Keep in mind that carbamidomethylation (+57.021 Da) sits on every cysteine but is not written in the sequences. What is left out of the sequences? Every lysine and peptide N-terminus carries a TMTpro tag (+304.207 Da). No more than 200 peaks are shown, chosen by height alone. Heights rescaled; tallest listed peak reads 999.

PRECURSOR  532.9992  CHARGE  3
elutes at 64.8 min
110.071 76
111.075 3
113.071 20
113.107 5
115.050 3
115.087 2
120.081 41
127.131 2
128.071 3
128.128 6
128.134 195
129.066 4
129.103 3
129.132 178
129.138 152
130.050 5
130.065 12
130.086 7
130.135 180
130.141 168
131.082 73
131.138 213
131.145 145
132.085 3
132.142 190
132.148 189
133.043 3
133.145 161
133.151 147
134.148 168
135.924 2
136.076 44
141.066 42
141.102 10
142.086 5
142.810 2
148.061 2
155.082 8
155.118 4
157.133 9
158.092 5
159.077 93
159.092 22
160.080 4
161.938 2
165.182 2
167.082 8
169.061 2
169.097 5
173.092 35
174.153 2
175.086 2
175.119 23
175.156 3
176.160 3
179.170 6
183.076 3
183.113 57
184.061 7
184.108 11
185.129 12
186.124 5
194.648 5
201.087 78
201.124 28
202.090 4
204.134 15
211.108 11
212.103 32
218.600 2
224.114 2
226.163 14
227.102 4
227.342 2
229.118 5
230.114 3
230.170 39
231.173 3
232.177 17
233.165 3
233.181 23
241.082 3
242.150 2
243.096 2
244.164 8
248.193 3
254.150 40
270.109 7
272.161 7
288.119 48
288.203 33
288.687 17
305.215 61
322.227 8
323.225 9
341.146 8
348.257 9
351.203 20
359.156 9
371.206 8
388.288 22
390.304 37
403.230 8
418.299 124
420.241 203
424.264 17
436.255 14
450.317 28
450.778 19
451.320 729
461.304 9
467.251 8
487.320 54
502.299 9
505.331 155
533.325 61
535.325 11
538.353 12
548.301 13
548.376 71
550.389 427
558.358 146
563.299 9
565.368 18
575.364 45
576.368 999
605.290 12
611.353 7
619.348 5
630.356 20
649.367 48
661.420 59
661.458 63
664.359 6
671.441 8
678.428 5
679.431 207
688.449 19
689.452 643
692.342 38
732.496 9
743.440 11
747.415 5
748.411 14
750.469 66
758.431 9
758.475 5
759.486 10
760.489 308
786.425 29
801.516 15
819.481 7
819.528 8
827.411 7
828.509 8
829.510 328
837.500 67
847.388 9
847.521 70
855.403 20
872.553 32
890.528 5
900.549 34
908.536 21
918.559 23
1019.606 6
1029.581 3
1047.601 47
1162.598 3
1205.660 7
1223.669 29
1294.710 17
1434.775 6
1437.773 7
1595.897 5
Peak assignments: 451.320 is y1, 226.163 is y1(2+), 550.389 is y2, 679.431 is y3, 750.469 is y4, 837.500 is y5, 908.536 is y6, 418.299 is b1, 505.331 is b2, 576.368 is b3, 689.452 is b4, 760.489 is b5, 847.521 is b6, 918.559 is b7, 1047.601 is b8, 661.420 is y3-18, 890.528 is y6-18, 487.320 is b2-18, 558.358 is b3-18, 671.441 is b4-18, 829.510 is b6-18, 900.549 is b7-18, 1029.581 is b8-18, 390.304 is a1, 548.376 is a3, 661.458 is a4, 732.496 is a5, 819.528 is a6, 1019.606 is a8, 131.082 is int SA-28, 141.066 is int SA-18, 157.133 is int AI-28, 159.077 is int SA, 173.092 is int AE-28, 183.076 is int AE-18, 185.129 is int AI, 201.087 is int AE, 201.124 is int EV-28, 211.108 is int EV-18, 212.103 is int ASA-18, 229.118 is int EV, 230.114 is int ASA, 254.150 is int SAI-18, 270.109 is int SAE-18, 272.161 is int SAI, 288.119 is int SAE, 359.156 is int ASAE, 305.215 is cleaved tag, 127.131 is tag reporter, 128.128 is tag reporter, 128.134 is tag reporter, 129.132 is tag reporter, 129.138 is tag reporter, 130.135 is tag reporter, 130.141 is tag reporter, 131.138 is tag reporter, 131.145 is tag reporter, 132.142 is tag reporter, 132.148 is tag reporter, 133.145 is tag reporter, 133.151 is tag reporter, 134.148 is tag reporter, 132.085 is int SA-28 iso1, 160.080 is int SA iso1, 202.090 is int AE iso1
Assignment: ISAIASAEVK
Reliability: 99%
Molecular formula: C59[13C]14H127N13[15N]4O21 | Precursor error: +0.9 ppm | Backbone bonds with an ion: 9 of 9 | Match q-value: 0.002 | Species: Rattus norvegicus | Neutral mass: 1595.976 Da | Termini: one end was not made by the enzyme | Order not fixed by the main ion series: none

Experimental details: Taxon: Rattus norvegicus. Recorded for this sample: material: hippocampus; time: aged (70 weeks old at start); tmt mix: ethanol gavage and water gavage rats; fraction: 9. Protease for the digest: trypsin. The spectra were recorded on Q Exactive HF.